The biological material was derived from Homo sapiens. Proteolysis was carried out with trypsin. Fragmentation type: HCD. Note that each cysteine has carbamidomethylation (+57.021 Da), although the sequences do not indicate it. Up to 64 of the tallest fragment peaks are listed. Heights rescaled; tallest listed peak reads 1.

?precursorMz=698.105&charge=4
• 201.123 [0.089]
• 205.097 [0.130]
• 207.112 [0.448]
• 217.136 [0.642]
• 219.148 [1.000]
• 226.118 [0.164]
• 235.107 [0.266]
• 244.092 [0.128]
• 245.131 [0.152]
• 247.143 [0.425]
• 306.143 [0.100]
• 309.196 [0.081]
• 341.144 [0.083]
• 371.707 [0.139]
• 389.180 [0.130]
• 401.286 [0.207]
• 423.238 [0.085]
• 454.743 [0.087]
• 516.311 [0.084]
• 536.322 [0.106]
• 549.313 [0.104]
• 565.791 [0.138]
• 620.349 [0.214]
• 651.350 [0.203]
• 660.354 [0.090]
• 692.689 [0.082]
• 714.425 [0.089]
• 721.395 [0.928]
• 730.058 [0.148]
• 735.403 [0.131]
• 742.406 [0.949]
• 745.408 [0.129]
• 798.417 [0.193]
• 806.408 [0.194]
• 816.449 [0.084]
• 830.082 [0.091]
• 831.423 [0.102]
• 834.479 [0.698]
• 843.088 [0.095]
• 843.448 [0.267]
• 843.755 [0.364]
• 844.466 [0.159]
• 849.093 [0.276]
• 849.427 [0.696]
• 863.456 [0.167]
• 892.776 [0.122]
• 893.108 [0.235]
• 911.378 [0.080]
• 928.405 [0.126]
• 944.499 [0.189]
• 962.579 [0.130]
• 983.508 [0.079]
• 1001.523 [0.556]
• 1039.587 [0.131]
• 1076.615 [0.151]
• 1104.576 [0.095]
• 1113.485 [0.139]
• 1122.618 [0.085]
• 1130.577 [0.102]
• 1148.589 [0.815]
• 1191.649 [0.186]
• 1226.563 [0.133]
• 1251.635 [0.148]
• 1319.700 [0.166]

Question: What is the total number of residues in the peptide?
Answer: 24 amino acid residues.

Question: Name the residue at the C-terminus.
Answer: Arginine, i.e. R.

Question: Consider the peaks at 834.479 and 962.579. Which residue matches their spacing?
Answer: They sit 128.100 apart, and that matches lysine (K) (residue mass 128.095).

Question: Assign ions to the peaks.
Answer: 549.313 -> y4; 620.349 -> y5; 721.395 -> y6; 834.479 -> y7; 962.579 -> y8; 1076.615 -> y9; 1191.649 -> y10; 1319.700 -> y11; 660.354 -> y11++; 745.408 -> y13++; 806.408 -> y21+++; 849.093 -> y22+++; 892.776 -> y23+++; 245.131 -> b2; 651.350 -> y11-H2O++; 217.136 -> a2; 849.427 -> y22+++ M+1; 893.108 -> y23+++ M+1

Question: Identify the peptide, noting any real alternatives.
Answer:
* LMQDDNRGLEQGIQDNKITANLFR (99%)

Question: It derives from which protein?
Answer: Alpha-mannosidase 2 (MAN2A1, Q16706), residues 958 to 981.

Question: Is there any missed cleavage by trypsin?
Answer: 2 left uncut: after R7 and K17.